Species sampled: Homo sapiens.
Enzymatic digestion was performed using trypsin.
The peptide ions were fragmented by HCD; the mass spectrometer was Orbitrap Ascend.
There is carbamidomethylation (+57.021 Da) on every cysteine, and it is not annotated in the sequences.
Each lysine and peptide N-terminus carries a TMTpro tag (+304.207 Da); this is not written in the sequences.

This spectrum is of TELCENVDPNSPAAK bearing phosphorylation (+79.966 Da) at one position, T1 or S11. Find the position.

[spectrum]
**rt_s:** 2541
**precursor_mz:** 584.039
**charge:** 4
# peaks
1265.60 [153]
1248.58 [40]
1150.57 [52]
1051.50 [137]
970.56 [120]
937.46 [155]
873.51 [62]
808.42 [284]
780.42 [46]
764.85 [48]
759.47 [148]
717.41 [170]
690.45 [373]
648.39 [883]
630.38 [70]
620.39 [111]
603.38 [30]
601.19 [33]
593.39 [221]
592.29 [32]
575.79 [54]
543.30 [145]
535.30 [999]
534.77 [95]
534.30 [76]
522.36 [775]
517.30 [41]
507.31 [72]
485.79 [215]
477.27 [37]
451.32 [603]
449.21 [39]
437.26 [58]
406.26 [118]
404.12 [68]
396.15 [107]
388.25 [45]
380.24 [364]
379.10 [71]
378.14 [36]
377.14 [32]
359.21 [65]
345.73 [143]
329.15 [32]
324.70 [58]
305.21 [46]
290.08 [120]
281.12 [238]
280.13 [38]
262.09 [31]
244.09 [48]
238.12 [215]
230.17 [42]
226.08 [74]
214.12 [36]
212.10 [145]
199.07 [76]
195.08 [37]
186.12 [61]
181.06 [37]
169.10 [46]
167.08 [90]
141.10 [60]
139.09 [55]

The modified residue is S11: TELCENVDPNS[+79.9663]PAAK. S11 fits b2 at 535.30, b3 at 648.39 and b4 at 808.42; the alternative, T1, fails to.

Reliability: 0.99
Interpreted peaks:
| m/z | ion |
|---|---|
| 141.10 | PA-CO internal |
| 169.10 | PA internal |
| 186.12 | NV-CO internal |
| 212.10 | PN internal |
| 214.12 | NV internal |
| 226.08 | EN-H2O internal |
| 244.09 | EN internal |
| 262.09 | CE-CO internal |
| 290.08 | CE internal |
| 305.21 | tag ion |
| 329.15 | NVD internal |
| 345.73 | y4²⁺ |
| 379.10 | PNS[+79.9663] internal |
| 380.24 | y5-H3PO4²⁺ |
| 404.12 | CEN internal |
| 406.26 | b1 |
| 437.26 | y6-H3PO4²⁺ |
| 451.32 | y1 |
| 485.79 | y7-H3PO4²⁺ |
| 507.31 | a2 |
| 517.30 | b2-H2O |
| 522.36 | y2 |
| 534.77 | y7²⁺ |
| 535.30 | b2 |
| 543.30 | y8-H3PO4²⁺ |
| 592.29 | y8²⁺ |
| 593.39 | y3 |
| 620.39 | a3 |
| 630.38 | b3-H2O |
| 648.39 | b3 |
| 690.45 | y4 |
| 759.47 | y5-H3PO4 |
| 780.42 | a4 |
| 808.42 | b4 |
| 873.51 | y6-H3PO4 |
| 937.46 | b5 |
| 970.56 | y7-H3PO4 |
| 1051.50 | b6 |
| 1150.57 | b7 |
| 1248.58 | b8-NH3 |
| 1265.60 | b8 |